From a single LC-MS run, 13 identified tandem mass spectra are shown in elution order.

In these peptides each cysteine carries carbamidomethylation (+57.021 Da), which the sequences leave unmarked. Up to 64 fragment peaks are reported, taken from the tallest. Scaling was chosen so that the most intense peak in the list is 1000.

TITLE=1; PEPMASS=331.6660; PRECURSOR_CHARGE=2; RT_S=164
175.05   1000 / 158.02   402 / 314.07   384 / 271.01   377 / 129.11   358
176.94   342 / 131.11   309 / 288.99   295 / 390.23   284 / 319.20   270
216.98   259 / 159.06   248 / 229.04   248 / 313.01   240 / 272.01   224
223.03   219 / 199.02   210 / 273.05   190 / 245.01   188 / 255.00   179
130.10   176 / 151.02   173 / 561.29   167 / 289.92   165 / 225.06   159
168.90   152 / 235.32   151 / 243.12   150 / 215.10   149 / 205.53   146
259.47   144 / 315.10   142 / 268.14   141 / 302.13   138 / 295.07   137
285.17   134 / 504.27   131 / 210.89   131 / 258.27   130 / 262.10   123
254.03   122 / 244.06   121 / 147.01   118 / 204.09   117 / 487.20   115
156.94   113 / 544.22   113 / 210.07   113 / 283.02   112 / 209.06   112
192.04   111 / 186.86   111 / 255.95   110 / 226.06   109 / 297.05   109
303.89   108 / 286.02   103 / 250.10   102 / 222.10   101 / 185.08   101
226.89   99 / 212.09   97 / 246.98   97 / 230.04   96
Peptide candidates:
* TGNAGSR (0.99)
Elemental formula: C24H43N11O11
Calculated mass: 661.3144 Da
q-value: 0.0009
Explained peaks: 131.11 a2, 159.06 b2, 175.05 y1, 262.10 y2, 302.13 y3-NH3, 319.20 y3, 390.23 y4, 504.27 y5, 561.29 y6

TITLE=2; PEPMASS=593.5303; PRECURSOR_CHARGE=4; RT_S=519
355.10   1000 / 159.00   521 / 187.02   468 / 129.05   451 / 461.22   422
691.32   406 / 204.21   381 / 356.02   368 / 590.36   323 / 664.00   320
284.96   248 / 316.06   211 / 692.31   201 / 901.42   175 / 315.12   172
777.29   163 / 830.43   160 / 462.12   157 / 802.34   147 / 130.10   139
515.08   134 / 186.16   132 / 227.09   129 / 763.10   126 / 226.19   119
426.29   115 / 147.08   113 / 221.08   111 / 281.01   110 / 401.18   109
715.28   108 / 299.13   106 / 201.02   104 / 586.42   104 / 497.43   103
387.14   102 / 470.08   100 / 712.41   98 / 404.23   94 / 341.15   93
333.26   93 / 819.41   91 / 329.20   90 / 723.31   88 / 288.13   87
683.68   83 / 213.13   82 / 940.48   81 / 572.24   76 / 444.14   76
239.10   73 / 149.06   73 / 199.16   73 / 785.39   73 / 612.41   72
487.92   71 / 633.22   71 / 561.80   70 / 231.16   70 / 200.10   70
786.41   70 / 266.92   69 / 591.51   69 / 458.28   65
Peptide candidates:
* DAEAAKEDAPKAEPEQTEGAEGK (0.99)
Elemental formula: C97H155N27O42
Calculated mass: 2370.0823 Da
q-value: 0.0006
Explained peaks: 129.05 y1-H2O, 147.08 y1, 159.00 a2, 186.16 y2-H2O, 187.02 b2, 204.21 y2, 231.16 y5²⁺, 288.13 a3, 315.12 y3-H2O, 316.06 b3, 333.26 y3, 387.14 b4, 404.23 y4, 444.14 y5-NH3, 458.28 b5, 461.22 y5, 462.12 y5 M+1, 572.24 y6-H2O, 586.42 b6, 590.36 y6, 591.51 y6 M+1, 664.00 b13²⁺, 691.32 y7, 692.31 y7 M+1, 712.41 b14²⁺, 715.28 b7, 777.29 b15²⁺, 802.34 y8-NH3 or a8, 819.41 y8, 830.43 b8, 901.42 b9

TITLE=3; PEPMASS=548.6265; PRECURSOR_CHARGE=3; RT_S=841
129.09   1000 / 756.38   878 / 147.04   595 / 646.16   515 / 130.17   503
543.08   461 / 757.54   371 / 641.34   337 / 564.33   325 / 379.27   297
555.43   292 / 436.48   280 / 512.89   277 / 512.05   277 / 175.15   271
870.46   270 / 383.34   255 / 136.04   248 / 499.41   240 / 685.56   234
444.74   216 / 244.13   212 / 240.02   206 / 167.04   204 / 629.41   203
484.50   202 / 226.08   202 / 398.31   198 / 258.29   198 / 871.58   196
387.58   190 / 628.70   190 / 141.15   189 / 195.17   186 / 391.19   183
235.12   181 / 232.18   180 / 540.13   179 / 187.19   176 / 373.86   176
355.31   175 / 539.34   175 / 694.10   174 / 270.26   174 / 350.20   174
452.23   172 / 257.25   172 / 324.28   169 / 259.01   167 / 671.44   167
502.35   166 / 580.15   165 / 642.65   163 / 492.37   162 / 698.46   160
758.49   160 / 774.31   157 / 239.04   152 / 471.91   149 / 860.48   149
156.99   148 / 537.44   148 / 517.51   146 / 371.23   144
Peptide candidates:
* RLLEEDNKEELQK (0.99)
Elemental formula: C69H118N20O26
Calculated mass: 1642.8526 Da
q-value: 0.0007
Explained peaks: 129.09 a1 or y1-H2O, 147.04 y1, 270.26 b2, 355.31 a3, 371.23 y3-NH3, 383.34 b3, 444.74 y7²⁺, 502.35 y8²⁺, 555.43 b9-H2O²⁺, 564.33 b9²⁺, 628.70 b10²⁺, 641.34 b5, 646.16 y5, 685.56 b11²⁺, 756.38 b6, 757.54 b6 M+1, 870.46 b7

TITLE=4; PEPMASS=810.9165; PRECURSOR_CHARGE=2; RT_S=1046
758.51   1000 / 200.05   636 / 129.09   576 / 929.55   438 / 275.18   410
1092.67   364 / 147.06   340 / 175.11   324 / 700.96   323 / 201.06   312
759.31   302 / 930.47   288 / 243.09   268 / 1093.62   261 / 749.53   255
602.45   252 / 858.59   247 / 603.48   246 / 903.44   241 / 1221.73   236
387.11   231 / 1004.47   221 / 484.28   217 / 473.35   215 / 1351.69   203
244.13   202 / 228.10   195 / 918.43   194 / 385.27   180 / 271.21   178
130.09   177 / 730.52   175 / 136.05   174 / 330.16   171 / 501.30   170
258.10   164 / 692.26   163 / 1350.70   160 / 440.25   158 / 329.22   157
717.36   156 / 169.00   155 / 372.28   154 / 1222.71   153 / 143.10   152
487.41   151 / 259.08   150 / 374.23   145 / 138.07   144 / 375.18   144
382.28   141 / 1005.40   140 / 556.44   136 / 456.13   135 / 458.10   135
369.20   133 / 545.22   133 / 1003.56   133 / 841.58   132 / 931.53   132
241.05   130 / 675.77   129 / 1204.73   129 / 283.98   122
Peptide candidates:
* AAGAEEYAQQEVVKK (0.99)
Elemental formula: C70H113N19O25
Calculated mass: 1619.8155 Da
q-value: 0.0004
Explained peaks: 129.09 y1-H2O, 136.05 imm Y, 143.10 b2, 147.06 y1, 200.05 b3, 243.09 a4, 258.10 y2-NH3, 271.21 b4, 275.18 y2, 372.28 a5, 374.23 y3, 382.28 b5-H2O, 473.35 y4, 501.30 a6, 602.45 y5, 675.77 y11²⁺, 692.26 b7, 730.52 y6, 841.58 y7-NH3, 858.59 y7, 929.55 y8, 930.47 y8 M+1, 1092.67 y9, 1093.62 y9 M+1, 1221.73 y10, 1222.71 y10 M+1, 1350.70 y11

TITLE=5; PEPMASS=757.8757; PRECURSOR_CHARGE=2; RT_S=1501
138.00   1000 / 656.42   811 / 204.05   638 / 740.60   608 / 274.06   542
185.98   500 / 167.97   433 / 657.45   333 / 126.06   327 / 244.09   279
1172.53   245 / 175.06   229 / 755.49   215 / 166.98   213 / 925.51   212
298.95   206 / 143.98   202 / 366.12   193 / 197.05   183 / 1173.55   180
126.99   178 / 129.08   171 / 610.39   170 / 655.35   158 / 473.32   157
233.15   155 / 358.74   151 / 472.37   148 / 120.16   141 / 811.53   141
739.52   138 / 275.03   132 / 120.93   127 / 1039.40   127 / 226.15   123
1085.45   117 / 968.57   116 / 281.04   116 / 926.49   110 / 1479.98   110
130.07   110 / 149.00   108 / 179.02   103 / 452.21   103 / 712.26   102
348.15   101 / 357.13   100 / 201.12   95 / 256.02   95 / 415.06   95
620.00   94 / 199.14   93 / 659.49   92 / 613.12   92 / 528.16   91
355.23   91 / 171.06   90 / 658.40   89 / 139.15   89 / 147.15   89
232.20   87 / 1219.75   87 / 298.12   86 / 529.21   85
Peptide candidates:
* GDAVSCGIVPQAQGR (0.90)
Elemental formula: C61H103N21O22S
Calculated mass: 1513.7307 Da
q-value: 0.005
Explained peaks: 175.06 y1, 226.15 b3-H2O, 232.20 y2, 244.09 b3, 656.42 y6, 657.45 y6 M+1, 755.49 y7, 925.51 y9, 926.49 y9 M+1, 1085.45 y10, 1172.53 y11, 1173.55 y11 M+1

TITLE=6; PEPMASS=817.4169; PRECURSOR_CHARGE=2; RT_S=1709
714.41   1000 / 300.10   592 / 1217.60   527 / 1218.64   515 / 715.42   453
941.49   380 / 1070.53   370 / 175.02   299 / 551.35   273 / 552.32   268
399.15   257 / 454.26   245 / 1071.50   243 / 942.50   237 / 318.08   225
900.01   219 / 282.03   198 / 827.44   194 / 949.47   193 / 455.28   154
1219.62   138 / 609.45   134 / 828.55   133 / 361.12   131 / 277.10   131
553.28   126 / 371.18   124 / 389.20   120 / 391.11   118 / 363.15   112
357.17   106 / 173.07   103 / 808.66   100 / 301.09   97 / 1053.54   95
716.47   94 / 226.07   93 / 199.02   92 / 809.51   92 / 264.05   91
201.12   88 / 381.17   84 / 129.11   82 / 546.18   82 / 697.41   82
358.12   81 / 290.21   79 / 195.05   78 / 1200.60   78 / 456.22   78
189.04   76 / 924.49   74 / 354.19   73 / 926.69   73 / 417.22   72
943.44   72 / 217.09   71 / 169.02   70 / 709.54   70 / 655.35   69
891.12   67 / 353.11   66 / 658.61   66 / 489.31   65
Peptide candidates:
* ESTVFENLPQKADR (0.99)
Elemental formula: C70H112N20O25
Calculated mass: 1632.8107 Da
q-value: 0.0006
Explained peaks: 175.02 y1, 189.04 a2, 199.02 b2-H2O, 217.09 b2, 300.10 b3-H2O, 318.08 b3, 361.12 y3, 389.20 a4, 399.15 b4-H2O, 417.22 b4, 489.31 y4, 546.18 b5-H2O, 609.45 y10²⁺, 697.41 y6-NH3, 709.54 y12²⁺, 714.41 y6, 715.42 y6 M+1, 808.66 precursor-H2O²⁺, 827.44 y7, 828.55 y7 M+1, 924.49 y8-NH3, 941.49 y8, 942.50 y8 M+1, 1053.54 y9-NH3, 1070.53 y9, 1071.50 y9 M+1, 1200.60 y10-NH3, 1217.60 y10

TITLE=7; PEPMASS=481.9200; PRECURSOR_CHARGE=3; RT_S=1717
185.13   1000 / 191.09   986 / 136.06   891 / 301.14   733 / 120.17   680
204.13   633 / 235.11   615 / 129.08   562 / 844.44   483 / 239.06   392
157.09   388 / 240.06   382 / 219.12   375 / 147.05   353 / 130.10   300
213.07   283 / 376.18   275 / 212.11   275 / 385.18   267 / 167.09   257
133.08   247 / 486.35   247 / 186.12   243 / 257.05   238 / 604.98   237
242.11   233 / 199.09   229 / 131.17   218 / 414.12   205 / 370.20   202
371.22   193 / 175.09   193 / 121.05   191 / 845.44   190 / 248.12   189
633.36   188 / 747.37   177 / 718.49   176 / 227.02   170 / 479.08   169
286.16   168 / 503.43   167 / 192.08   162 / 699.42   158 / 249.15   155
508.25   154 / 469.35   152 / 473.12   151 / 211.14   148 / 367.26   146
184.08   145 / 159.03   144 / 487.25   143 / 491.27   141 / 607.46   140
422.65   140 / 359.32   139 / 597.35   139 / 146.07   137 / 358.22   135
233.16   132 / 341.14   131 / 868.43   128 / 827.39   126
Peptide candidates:
* VLQQMPNFTHTK (0.99)
Elemental formula: C64H102N18O18S
Calculated mass: 1442.7340 Da
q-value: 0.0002
Explained peaks: 120.17 imm F, 129.08 y1-H2O, 147.05 y1, 185.13 a2, 213.07 b2, 248.12 y2, 341.14 b3, 385.18 y3, 422.65 y7²⁺, 486.35 y4, 633.36 y5, 747.37 y6, 827.39 y7-NH3, 844.44 y7, 845.44 y7 M+1

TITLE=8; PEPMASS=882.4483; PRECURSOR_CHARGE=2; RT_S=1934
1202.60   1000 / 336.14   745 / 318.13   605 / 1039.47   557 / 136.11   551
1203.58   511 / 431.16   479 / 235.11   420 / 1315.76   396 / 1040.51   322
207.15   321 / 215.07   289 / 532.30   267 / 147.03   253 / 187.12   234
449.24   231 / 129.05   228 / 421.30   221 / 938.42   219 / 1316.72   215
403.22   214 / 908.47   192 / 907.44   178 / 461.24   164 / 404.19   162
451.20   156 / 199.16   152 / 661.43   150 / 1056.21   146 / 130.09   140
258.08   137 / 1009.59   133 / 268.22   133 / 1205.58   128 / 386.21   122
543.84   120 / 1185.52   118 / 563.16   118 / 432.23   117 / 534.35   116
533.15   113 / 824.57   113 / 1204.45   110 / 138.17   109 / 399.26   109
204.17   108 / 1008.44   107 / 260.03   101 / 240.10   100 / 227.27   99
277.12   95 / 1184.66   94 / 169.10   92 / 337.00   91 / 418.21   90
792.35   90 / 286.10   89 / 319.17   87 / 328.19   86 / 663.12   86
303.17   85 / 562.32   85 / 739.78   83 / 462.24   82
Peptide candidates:
* YATLIYTNYEAGKEK (0.99)
Elemental formula: C81H122N18O26
Calculated mass: 1762.8778 Da
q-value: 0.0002
Explained peaks: 129.05 y1-H2O, 147.03 y1, 207.15 a2, 235.11 b2, 318.13 b3-H2O, 336.14 b3, 386.21 y3-H2O, 404.19 y3, 421.30 a4, 431.16 b4-H2O, 432.23 b4-H2O M+1, 449.24 b4, 461.24 y4, 532.30 y5, 533.15 y5 M+1, 534.35 a5, 562.32 b5, 661.43 y6, 938.42 y8, 1039.47 y9, 1040.51 y9 M+1, 1185.52 y10-NH3, 1202.60 y10, 1203.58 y10 M+1, 1315.76 y11, 1316.72 y11 M+1

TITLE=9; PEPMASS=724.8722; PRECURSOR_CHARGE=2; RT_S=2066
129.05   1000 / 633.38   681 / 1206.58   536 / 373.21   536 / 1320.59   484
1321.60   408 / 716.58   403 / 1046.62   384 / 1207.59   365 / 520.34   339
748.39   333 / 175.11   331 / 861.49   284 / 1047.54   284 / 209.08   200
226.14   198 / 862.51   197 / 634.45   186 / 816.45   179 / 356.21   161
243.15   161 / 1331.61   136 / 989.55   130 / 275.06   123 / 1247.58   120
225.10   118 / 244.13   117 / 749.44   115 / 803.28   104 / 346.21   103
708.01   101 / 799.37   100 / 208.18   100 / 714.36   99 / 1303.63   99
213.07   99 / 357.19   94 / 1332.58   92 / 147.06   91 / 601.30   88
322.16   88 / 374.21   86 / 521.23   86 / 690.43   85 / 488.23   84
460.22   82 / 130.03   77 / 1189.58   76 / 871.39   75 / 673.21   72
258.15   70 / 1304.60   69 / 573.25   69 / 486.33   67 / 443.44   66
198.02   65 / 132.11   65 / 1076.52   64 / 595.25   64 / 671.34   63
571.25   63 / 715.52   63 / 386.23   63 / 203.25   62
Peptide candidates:
* KNCGQLDIFPTR (0.99)
Elemental formula: C62H101N19O19S
Calculated mass: 1447.7242 Da
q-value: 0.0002
Explained peaks: 175.11 y1, 225.10 b2-H2O, 226.14 b2-NH3, 243.15 b2, 258.15 y2-H2O, 356.21 y3-NH3, 373.21 y3, 374.21 y3 M+1, 386.23 b3-NH3, 460.22 b4, 486.33 y8-H2O²⁺, 520.34 y4, 521.23 y4 M+1, 571.25 b5-NH3, 633.38 y5, 634.45 y5 M+1, 748.39 y6, 749.44 y6 M+1, 799.37 b7-NH3, 816.45 b7, 861.49 y7, 862.51 y7 M+1, 989.55 y8, 1046.62 y9, 1047.54 y9 M+1, 1076.52 b9, 1189.58 y10-NH3, 1206.58 y10, 1207.59 y10 M+1, 1303.63 y11-NH3, 1304.60 y11-NH3 M+1, 1320.59 y11, 1321.60 y11 M+1

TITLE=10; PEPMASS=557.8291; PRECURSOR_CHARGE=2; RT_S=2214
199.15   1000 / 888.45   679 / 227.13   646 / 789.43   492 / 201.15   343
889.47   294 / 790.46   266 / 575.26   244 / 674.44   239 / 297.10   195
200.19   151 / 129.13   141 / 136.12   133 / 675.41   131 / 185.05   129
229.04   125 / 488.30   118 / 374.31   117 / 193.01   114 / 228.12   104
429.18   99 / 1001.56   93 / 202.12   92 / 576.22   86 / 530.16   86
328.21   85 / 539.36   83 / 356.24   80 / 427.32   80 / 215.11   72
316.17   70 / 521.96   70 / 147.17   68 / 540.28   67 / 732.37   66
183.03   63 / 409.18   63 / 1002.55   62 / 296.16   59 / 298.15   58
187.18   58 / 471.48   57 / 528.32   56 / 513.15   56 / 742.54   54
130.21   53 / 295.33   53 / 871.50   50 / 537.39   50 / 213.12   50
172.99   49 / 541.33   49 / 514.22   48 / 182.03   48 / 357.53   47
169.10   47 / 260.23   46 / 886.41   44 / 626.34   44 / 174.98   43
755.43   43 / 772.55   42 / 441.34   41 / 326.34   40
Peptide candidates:
* ILVDVSNNLK (0.99)
Elemental formula: C49H87N13O16
Calculated mass: 1113.6394 Da
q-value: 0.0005
Explained peaks: 129.13 y1-H2O, 147.17 y1, 199.15 a2, 227.13 b2, 260.23 y2, 326.34 b3, 356.24 y3-H2O, 374.31 y3, 441.34 b4, 488.30 y4, 575.26 y5, 576.22 y5 M+1, 674.44 y6, 675.41 y6 M+1, 789.43 y7, 790.46 y7 M+1, 871.50 y8-NH3, 888.45 y8, 889.47 y8 M+1, 1001.56 y9, 1002.55 y9 M+1

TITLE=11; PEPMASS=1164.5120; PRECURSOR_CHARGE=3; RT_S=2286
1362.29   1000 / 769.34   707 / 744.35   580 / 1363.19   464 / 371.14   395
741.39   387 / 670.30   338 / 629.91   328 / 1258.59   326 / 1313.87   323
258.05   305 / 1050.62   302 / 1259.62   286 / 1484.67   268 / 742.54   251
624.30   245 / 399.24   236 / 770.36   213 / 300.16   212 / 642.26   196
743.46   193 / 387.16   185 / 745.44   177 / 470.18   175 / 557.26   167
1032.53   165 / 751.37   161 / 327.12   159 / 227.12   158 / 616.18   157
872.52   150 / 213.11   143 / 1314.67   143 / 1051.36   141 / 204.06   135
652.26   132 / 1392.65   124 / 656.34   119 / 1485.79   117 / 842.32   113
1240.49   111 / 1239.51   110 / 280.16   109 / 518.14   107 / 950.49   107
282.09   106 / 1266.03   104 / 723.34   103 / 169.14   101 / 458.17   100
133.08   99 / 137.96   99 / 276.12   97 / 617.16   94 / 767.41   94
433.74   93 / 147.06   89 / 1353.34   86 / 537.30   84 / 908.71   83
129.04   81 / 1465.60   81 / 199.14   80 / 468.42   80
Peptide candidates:
* VPDSPCLPPPTCAPGGDCEPEPECKPELEEK (0.90)
Elemental formula: C146H227N37O54S4
Calculated mass: 3490.5037 Da
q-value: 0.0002
Explained peaks: 129.04 y1-H2O, 147.06 y1, 169.14 a2, 276.12 y2, 371.14 a4, 387.16 y3-H2O, 399.24 b4, 433.74 b8²⁺, 518.14 y4, 629.91 y10²⁺, 656.34 b6, 741.39 a7, 744.35 y6, 745.44 y6 M+1, 751.37 b7-H2O, 769.34 b7, 770.36 b7 M+1, 872.52 y7, 908.71 y24³⁺, 1032.53 y8, 1050.62 y18²⁺, 1240.49 y10-H2O, 1258.59 y10, 1259.62 y10 M+1, 1313.87 y23²⁺, 1362.29 y24²⁺, 1392.65 b13, 1484.67 y12, 1485.79 y12 M+1

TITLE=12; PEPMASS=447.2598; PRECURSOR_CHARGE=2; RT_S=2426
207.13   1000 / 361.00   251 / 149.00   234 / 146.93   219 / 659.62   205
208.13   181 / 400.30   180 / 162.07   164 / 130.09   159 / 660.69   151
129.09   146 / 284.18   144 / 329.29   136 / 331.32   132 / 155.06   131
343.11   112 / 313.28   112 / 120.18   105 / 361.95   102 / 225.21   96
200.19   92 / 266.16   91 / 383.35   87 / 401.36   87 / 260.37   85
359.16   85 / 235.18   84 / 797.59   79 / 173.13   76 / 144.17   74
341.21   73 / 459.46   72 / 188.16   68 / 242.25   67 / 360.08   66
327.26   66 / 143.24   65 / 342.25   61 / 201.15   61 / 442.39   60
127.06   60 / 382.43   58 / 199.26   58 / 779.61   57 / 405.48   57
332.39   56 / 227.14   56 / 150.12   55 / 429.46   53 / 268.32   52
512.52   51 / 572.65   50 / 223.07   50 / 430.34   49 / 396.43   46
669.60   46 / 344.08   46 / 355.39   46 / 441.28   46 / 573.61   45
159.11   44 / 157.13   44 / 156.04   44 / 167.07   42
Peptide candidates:
* SFSLQALK (0.99)
Elemental formula: C41H68N10O12
Calculated mass: 892.5018 Da
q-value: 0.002
Explained peaks: 120.18 imm F, 129.09 y1-H2O, 207.13 a2, 235.18 b2, 242.25 y2-H2O, 260.37 y2, 313.28 y3-H2O, 331.32 y3, 442.39 y4-NH3, 459.46 y4, 659.62 y6

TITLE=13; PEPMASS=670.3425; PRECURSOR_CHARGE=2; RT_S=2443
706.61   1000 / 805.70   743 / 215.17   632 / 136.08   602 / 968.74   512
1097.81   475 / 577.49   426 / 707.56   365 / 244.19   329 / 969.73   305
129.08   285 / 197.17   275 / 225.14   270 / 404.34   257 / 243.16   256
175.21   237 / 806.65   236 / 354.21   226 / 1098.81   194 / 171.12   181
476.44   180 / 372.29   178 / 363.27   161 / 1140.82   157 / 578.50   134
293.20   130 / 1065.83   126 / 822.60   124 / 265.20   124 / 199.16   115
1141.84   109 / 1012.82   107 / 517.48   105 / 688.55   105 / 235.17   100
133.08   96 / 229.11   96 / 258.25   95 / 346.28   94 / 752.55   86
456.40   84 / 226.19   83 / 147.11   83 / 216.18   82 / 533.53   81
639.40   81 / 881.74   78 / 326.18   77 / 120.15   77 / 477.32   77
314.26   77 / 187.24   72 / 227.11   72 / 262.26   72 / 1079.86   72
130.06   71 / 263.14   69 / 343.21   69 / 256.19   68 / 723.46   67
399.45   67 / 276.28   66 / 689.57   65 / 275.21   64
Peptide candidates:
* ELEYVETITSR (0.99)
Elemental formula: C58H94N14O22
Calculated mass: 1338.6667 Da
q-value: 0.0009
Explained peaks: 136.08 imm Y, 175.21 y1, 215.17 a2, 225.14 b2-H2O, 243.16 b2, 262.26 y2, 346.28 y3-NH3, 363.27 y3, 372.29 b3, 476.44 y4, 477.32 y4 M+1, 517.48 b4-H2O, 577.49 y5, 578.50 y5 M+1, 688.55 y6-H2O, 706.61 y6, 707.56 y6 M+1, 805.70 y7, 806.65 y7 M+1, 968.74 y8, 969.73 y8 M+1, 1079.86 y9-H2O, 1097.81 y9, 1098.81 y9 M+1

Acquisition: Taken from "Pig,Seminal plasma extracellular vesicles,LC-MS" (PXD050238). Sample origin: Sus scrofa domesticus. Experimental condition: strain: Yorkshire; material: seminal plasma extracellular vesicles; extract: ultracentrifugation-isolated vesicles, urea lysis, FASP trypsin digest. Protein digestion was performed with trypsin. Note that the data were acquired on Orbitrap Fusion with HCD fragmentation. Low-resolution MS/MS; allow 0.5 m/z on fragment masses.